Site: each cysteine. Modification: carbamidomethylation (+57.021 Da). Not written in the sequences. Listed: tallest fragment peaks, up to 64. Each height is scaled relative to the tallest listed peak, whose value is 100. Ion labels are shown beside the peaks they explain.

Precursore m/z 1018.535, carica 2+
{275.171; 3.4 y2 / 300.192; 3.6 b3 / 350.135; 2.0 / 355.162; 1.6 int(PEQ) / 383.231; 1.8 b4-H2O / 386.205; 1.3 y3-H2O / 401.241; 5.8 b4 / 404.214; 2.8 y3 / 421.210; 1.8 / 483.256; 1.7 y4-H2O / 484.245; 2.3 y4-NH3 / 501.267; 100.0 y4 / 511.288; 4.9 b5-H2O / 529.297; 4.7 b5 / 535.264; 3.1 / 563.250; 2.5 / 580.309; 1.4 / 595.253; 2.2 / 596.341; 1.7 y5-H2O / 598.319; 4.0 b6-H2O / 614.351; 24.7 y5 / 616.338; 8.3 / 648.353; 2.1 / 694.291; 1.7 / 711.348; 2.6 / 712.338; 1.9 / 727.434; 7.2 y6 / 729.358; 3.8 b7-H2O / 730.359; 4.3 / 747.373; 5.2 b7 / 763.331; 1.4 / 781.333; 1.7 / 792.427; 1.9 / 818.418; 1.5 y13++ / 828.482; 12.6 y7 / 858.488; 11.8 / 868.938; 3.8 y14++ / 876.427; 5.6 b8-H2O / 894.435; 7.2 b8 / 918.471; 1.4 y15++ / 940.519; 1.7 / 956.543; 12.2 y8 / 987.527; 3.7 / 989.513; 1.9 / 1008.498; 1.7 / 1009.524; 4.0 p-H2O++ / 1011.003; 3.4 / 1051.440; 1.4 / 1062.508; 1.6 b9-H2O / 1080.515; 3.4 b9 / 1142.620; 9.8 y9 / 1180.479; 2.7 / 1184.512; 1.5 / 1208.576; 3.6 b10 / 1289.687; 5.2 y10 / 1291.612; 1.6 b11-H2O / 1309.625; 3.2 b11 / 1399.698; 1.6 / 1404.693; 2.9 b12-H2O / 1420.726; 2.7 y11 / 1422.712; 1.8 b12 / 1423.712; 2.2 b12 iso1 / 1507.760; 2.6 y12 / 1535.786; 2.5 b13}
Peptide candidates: {"SLVTQSMFWQTLLPEQK": "secure"}
Elemental formula: C93H146N22O27S; Monoisotopic mass: 2035.0448 Da; Explained intensity: 79%; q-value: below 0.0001; Measured neutral mass: 2035.055 Da

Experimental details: This one is from Adineta vaga. Experimental condition: material: whole animal soluble protein extract. The enzyme used for digestion was trypsin. Data were collected on timsTOF Pro.